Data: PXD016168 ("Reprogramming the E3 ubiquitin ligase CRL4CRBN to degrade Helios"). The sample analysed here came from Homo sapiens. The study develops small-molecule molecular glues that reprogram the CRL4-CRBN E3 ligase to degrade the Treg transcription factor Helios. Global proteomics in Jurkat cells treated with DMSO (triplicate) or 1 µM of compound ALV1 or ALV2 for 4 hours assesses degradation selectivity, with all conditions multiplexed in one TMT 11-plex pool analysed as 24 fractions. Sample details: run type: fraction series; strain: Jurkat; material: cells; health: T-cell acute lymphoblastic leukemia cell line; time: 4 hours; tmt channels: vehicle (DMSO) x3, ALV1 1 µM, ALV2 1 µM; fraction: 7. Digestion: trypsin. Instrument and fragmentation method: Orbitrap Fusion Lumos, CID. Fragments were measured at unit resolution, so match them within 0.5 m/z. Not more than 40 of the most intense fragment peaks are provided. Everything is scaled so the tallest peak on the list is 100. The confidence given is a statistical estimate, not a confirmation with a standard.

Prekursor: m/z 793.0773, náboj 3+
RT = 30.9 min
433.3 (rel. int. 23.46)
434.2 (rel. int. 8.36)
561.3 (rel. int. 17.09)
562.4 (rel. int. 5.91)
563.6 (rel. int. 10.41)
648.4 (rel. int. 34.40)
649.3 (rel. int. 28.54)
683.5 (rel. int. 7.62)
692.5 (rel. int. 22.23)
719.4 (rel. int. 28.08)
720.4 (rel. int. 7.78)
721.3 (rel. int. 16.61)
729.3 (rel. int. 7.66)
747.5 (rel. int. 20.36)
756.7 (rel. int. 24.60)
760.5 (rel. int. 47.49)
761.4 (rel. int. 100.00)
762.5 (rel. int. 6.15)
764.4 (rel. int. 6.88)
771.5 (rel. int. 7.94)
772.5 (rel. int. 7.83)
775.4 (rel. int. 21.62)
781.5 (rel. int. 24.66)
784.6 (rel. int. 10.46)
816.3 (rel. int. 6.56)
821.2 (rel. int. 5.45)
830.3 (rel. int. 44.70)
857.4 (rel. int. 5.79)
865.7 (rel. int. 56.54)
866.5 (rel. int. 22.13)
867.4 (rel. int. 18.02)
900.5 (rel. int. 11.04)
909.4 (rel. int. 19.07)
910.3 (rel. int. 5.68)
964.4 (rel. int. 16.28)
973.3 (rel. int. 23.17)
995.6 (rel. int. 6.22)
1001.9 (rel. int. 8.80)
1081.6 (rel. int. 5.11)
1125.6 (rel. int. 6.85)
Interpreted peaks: 865.7 b(14) 2+ | 830.3 b(13) 2+ | 648.4 y(4) | 719.4 y(5) | 781.5 b(5) | 756.7 b(12) 2+ | 433.3 y(2) | 973.3 b(16) 2+ | 692.5 b(11) 2+ | 866.5 y(6) | 747.5 b(12)-H2O 2+ | 909.4 b(6) | 561.3 y(3) | 563.6 b(8) 2+ | 1001.9 b(17) 2+ | 434.2 y(2) M+1 | 720.4 y(5) M+1 | 764.4 b(5)-NH3 | 1125.6 b(8) | 562.4 y(3) M+1 | 910.3 b(6) M+1 | 1081.6 y(8)
Call: [TMT6plex]-VHSEVQTDGNSQFASQGK[TMT6plex] (prob. 0.99)
PTMs: a TMT 6/10/11-plex tag on the N-terminus and a TMT 6/10/11-plex tag on K18; Theoretical neutral mass: 2376.2075 Da; Matched intensity: 56%; Cleavages seen: 11 of 17; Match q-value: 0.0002; Source protein: Coiled-coil domain-containing protein 14 (CCDC14, Q49A88); Residues the ladder does not order: V1-V5, T7-D8, G9-N10